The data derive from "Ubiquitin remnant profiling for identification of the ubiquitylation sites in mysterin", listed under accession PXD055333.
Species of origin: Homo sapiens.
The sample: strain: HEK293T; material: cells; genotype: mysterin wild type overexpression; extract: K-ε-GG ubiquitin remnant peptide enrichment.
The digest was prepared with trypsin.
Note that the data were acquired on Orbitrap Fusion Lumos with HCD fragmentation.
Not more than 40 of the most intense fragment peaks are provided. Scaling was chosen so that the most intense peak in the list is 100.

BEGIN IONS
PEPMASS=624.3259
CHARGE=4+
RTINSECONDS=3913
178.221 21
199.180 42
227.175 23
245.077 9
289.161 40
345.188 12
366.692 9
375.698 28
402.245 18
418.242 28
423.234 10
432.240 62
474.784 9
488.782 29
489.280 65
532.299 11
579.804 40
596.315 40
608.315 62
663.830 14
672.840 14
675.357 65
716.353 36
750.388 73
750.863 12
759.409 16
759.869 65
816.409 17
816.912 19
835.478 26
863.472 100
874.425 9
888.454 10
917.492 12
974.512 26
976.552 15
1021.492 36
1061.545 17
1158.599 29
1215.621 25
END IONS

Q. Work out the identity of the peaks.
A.
289.16  y3 +GGR
402.25  y4 +L
489.28  y5 +S
675.36  y6 +W
917.49  y7 +K(gg)
974.51  y8 +G
1061.55  y9 +S
1158.60  y10 +P
579.80  y10++
1215.62  y11 +G
608.32  y11++
672.84  y12++ +E
716.35  y13++ +S
759.87  y14++ +S
816.41  y15++ +L
345.19  b3 +TSR
596.32  b6 +PPG
750.39  b8 +PG
375.70  b8++
863.47  b9 +L
432.24  b9++
976.55  b10 +L
488.78  b10++
532.30  b11++ +S
663.83  y12-H2O++
750.86  y14-H2O++
366.69  b8-H2O++
423.23  b9-H2O++
835.48  a9
199.18  int(LL-CO)
227.18  int(LL)
816.91  y15++ M+1

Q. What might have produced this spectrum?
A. TSRPPGPGLLSSEGPSGK(gg)WSLGGR
Match probability: 99%

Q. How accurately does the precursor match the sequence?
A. Error in ppm: +0.8 (calculated m/z 624.3254).

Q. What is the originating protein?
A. Pecanex-like protein 3 (PCNX3, Q9H6A9), residues 1918 to 1941.